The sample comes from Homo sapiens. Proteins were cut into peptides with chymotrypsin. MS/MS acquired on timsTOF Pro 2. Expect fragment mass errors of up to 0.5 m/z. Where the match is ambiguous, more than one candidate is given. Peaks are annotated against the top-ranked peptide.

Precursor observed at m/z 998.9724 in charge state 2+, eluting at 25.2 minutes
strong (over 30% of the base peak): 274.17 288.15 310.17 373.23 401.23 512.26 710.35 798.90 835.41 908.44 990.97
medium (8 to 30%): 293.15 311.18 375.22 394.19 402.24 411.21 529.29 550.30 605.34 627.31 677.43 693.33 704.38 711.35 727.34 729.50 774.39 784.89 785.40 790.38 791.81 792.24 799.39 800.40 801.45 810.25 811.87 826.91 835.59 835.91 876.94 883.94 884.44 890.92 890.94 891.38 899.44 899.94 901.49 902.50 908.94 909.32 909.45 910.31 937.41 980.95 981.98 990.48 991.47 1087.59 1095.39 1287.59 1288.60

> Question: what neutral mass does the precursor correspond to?
1995.930 Da, i.e. (m/z − 1.00728) × 2.

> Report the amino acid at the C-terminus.
Y, that is, tyrosine.

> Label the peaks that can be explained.
y2 +QY: 310.17
y3 +T: 411.21
y4 +T: 512.26
y6 +PT: 710.35
y14 2+: 798.90
y16 2+ +GI: 883.94
b3 +TEG: 288.15
b4 +I: 401.23
b12: 1287.59
b17 2+: 908.44
y2-NH3: 293.15
y3-NH3: 394.19
a4: 373.23
p-NH3 2+: 990.97
b4 iso1: 402.24
y6 iso1: 711.35
b12 iso1: 1288.60

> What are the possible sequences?
TEGIPIKSTMDNPTTTQY
Confidence: fairly high
Close rivals: none

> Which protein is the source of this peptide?
Dynein light chain roadblock-type 1 (DYNLRB1, Q9NP97), residues 25 to 42.